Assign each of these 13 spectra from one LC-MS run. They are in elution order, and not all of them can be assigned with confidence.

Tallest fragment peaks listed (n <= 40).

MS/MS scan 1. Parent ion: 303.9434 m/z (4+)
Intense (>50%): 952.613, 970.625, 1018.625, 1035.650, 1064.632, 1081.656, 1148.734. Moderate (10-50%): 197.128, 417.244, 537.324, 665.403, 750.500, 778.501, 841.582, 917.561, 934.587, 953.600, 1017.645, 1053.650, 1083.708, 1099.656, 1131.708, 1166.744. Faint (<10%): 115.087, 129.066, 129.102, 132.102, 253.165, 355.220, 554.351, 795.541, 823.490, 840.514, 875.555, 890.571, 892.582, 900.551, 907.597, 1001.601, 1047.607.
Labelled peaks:
132.102 → y1
417.244 → y3
537.324 → b4-18
778.501 → b6-18
952.613 → b7
953.600 → y7-17
970.625 → y7
1064.632 → b8-17
1081.656 → b8
1083.708 → y8
Best match: EIRRKLREL
P(correct): 50%
Next best: ELRRKIREL [50%]
Observed mass: 1211.744 Da

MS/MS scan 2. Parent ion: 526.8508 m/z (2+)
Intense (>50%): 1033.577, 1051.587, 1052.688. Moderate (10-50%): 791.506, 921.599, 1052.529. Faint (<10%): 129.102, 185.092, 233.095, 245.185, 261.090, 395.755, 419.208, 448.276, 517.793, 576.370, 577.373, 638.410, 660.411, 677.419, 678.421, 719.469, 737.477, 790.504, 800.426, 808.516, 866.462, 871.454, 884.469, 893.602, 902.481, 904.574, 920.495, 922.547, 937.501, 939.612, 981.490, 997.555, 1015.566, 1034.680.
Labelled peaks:
245.185 → y2
395.755 → b7-18^2+
638.410 → b5
719.469 → b6-18
737.477 → b6
790.504 → b7-18
808.516 → b7
893.602 → a8
904.574 → b8-17
921.599 → b8
1052.688 → precursor
Best match: RPKQKVALL
P(correct): 90%
Next best: none close
Precursor error: +0.4 ppm
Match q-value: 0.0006
Protein's organism: Homo sapiens
Observed mass: 1051.687 Da
Order not fixed by the main ion series: R1-K5

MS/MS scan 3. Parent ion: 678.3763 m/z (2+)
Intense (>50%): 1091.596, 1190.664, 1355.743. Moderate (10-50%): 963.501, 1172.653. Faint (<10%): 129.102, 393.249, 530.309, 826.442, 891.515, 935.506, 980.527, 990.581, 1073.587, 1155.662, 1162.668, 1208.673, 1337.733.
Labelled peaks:
393.249 → y3
530.309 → y4
826.442 → b8
935.506 → a9
963.501 → b9
1073.587 → b10-18
1091.596 → b10
1155.662 → y10
1162.668 → a11
1172.653 → b11-18
1190.664 → b11
1355.743 → precursor
Best match: AEAERVGLHKVF
P(correct): 90%
Next best: none close
Precursor error: +1.7 ppm
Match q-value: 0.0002
Protein's organism: Homo sapiens
Observed mass: 1354.738 Da
Order not fixed by the main ion series: A1-E2, A3-L8

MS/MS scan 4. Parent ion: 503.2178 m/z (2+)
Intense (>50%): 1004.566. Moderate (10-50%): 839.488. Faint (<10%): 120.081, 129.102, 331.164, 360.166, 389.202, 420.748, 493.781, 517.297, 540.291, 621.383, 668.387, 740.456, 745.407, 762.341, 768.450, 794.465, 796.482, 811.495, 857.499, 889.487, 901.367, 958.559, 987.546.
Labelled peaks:
120.081 → imm. F
360.166 → y3
762.341 → y7
Best match: NEDSTVHGF
P(correct): 90%
Next best: none close
Precursor error: +1.1 ppm
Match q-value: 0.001
Protein's organism: Homo sapiens
Observed mass: 1004.421 Da
Order not fixed by the main ion series: N1-E2, D3-V6, H7-F9

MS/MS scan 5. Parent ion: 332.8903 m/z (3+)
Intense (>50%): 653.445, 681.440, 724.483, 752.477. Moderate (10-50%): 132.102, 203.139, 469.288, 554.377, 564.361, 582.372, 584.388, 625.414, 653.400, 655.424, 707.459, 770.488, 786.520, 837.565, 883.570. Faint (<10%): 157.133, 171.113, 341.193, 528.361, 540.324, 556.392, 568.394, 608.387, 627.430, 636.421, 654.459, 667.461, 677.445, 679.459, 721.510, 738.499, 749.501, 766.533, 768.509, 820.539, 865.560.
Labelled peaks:
132.102 → y1
203.139 → y2
341.193 → int PSR
469.288 → int PSRK
554.377 → a5
564.361 → b5-18
582.372 → b5
677.445 → b6-18
681.440 → int PSRKLV
768.509 → y7-18
786.520 → y7
837.565 → a8
865.560 → b8
883.570 → y8
Best match: LPSRKLVAL
P(correct): 99%
Next best: none close
Precursor error: -0.1 ppm
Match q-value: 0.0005
Protein's organism: Homo sapiens
Observed mass: 995.649 Da
Order not fixed by the main ion series: S3-K5, L6-V7

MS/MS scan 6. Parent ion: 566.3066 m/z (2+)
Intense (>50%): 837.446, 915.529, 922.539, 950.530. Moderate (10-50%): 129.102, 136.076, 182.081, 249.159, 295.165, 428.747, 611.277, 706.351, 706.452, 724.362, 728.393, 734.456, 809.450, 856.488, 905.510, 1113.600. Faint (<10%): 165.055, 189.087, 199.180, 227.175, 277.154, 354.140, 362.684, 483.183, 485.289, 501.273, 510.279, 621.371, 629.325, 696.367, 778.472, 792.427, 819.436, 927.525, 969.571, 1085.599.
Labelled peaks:
136.076 → imm. Y
182.081 → y1
189.087 → a2
199.180 → int II-28
227.175 → int II
277.154 → y2-18
295.165 → y2
354.140 → b3
362.684 → b6^2+
483.183 → b4
611.277 → b5
696.367 → a6
706.351 → b6-18
724.362 → b6
778.472 → y6
809.450 → a7
819.436 → b7-18
837.446 → b7
915.529 → y7
922.539 → a8
950.530 → b8
Best match: SEHEKIILY
P(correct): 99%
Next best: none close
Precursor error: +1.3 ppm
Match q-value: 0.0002
Protein's organism: Homo sapiens
Observed mass: 1130.599 Da
Order not fixed by the main ion series: S1-E2

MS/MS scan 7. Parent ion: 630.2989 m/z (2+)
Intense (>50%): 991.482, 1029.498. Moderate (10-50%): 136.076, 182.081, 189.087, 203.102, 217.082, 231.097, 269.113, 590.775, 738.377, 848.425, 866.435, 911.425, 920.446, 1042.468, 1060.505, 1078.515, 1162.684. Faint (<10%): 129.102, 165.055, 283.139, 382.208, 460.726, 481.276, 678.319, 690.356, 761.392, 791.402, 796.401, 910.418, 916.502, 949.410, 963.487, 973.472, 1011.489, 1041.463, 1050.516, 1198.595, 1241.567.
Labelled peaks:
136.076 → imm. Y
182.081 → y1
203.102 → a2
231.097 → b2
269.113 → y2
460.726 → b7^2+
678.319 → b5
738.377 → y6
791.402 → b6
848.425 → y7-18
866.435 → y7
920.446 → b7
963.487 → a8
973.472 → b8-18
991.482 → b8
1011.489 → y8-18
1029.498 → y8
1050.516 → a9
1060.505 → b9-18
1078.515 → b9
Best match: TEYQRLEASY
P(correct): 99%
Next best: none close
Precursor error: +0.2 ppm
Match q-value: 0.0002
Protein's organism: Homo sapiens
Observed mass: 1258.583 Da
Order not fixed by the main ion series: T1-E2

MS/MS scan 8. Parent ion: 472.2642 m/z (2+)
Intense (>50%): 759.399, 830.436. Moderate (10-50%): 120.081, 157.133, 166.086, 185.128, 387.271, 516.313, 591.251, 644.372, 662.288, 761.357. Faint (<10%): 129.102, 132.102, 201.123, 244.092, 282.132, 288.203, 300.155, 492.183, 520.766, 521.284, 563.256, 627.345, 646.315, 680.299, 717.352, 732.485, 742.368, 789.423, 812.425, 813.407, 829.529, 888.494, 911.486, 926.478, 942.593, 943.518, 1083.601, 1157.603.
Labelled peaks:
132.102 → y1
157.133 → a2
185.128 → b2
244.092 → int DQ
288.203 → y2
300.155 → b3
387.271 → y3
516.313 → y4
627.345 → y5-17
644.372 → y5
742.368 → y6-17
759.399 → y6
812.425 → b7
813.407 → y7-17
830.436 → y7
943.518 → precursor
Best match: LADQEVRL
P(correct): 99%
Next best: none close
Precursor error: +0.4 ppm
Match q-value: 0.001
Protein's organism: Homo sapiens
Observed mass: 942.514 Da
Order not fixed by the main ion series: none

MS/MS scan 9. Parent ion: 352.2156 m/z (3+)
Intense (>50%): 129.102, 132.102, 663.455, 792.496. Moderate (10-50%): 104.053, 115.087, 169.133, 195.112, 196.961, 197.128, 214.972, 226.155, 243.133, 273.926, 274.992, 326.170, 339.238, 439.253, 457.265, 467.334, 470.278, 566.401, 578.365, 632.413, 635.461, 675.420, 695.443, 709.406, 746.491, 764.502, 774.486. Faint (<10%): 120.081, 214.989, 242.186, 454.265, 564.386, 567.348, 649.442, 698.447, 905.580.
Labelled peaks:
104.053 → imm. M
132.102 → y1
243.133 → y2-18
326.170 → int PVE
339.238 → int PKL
439.253 → y4-18
454.265 → int KPVE
457.265 → y4
467.334 → int PKLK
470.278 → b4
564.386 → int PKLKP
567.348 → y5-18
663.455 → int PKLKPV
698.447 → y6
905.580 → y8-18
Best match: MPKLKPVEL
P(correct): 99%
Next best: none close
Precursor error: -0.6 ppm
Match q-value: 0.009
Protein's organism: Homo sapiens
Observed mass: 1053.625 Da
Order not fixed by the main ion series: M1-K3, P6-E8

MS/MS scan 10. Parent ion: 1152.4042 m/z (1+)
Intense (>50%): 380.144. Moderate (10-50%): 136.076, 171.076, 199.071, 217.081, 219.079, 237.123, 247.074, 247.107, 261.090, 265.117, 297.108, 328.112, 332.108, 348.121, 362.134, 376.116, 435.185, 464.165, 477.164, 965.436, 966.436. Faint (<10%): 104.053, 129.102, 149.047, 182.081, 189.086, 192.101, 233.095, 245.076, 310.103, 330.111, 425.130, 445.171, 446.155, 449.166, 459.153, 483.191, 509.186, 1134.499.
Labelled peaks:
104.053 → imm. M
136.076 → imm. Y
182.081 → y1
237.123 → a2
265.117 → b2
297.108 → y2
330.111 → int TDM-18
332.108 → int SED
348.121 → int TDM
376.116 → int DME
380.144 → b3
477.164 → int TDME
Best match: YTDMESEDY
P(correct): 95%
Next best: none close
Precursor error: +0.4 ppm
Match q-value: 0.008
Protein's organism: Homo sapiens
Observed mass: 1151.397 Da
Order not fixed by the main ion series: Y1-T2, M4-E7

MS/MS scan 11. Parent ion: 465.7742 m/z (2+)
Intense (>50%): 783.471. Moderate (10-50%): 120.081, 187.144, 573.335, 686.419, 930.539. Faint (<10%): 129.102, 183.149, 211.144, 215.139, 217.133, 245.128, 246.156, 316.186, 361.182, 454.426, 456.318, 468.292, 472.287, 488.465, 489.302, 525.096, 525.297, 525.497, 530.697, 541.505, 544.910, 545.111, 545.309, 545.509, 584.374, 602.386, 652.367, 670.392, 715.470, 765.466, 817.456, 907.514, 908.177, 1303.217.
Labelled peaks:
120.081 → imm. F
183.149 → int PL-28
187.144 → int LT-28
211.144 → int PL
215.139 → int LT
217.133 → a2
245.128 → b2
316.186 → y3
468.292 → int PLTR
472.287 → y4
573.335 → y5
686.419 → y6
765.466 → y7-18
783.471 → y7
930.539 → precursor
Best match: FPLTRPSL
P(correct): 99%
Next best: none close
Precursor error: +0.4 ppm
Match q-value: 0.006
Protein's organism: Homo sapiens
Observed mass: 929.534 Da
Order not fixed by the main ion series: P6-L8

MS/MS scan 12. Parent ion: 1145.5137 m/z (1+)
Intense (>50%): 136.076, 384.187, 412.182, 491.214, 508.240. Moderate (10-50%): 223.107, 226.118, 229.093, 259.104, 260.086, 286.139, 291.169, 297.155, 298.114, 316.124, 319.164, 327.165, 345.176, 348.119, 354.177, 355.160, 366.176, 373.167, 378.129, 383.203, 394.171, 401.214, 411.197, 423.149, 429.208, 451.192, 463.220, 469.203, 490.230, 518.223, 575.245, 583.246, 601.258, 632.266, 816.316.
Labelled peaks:
136.076 → imm. Y
223.107 → a2
423.149 → b4
518.223 → b5-18
575.245 → b6-18
632.266 → b7-18
Best match: YSDGLGGNSLY
P(correct): 60%
Next best: none close
Observed mass: 1144.506 Da

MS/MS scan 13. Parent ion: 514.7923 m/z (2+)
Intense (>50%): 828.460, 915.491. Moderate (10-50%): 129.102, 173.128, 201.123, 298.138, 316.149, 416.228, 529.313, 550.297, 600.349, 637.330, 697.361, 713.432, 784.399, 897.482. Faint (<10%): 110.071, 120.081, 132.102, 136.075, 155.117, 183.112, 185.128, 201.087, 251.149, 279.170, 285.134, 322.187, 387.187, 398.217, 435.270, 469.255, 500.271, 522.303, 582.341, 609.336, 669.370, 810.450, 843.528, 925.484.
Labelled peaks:
110.071 → imm. H
120.081 → imm. F
132.102 → y1
173.128 → a2
183.112 → b2-18
185.128 → int LA
201.123 → b2
251.149 → int LH
279.170 → y2
285.134 → int HF
298.138 → b3-18
316.149 → b3
322.187 → int ALH
387.187 → int SDLA
398.217 → y3-18
416.228 → y3
435.270 → int LALH
469.255 → int ALHF
500.271 → b5
529.313 → y4
600.349 → y5
713.432 → y6
810.450 → y7-18
828.460 → y7
897.482 → b8
915.491 → y8
Best match: LSDLALHFL
P(correct): 99%
Next best: none close
Precursor error: -0.2 ppm
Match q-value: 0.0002
Protein's organism: Homo sapiens
Observed mass: 1027.570 Da
Order not fixed by the main ion series: none

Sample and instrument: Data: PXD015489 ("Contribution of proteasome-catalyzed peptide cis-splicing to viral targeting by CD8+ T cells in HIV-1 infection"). The sample was obtained from Homo sapiens. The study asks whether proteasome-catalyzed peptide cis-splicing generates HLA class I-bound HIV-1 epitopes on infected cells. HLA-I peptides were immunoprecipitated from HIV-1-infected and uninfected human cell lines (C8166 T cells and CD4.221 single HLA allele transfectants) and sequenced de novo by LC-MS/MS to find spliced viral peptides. Cells lysed, HLA-I complexes immunoprecipitated with W6/32, peptides acid-eluted, RP-HPLC fractionated (odd/even pools without beta2-microglobulin), label-free LC-MS/MS on Orbitrap Fusion Lumos with de novo sequencing. Conditions of this sample: strain: C8166; material: T cell line cells; treatment: uninfected; extract: HLA class I-bound peptides (W6/32 immunoprecipitation). Enzyme: none (no digestion step). Measurements were performed with Orbitrap Fusion Lumos as the instrument.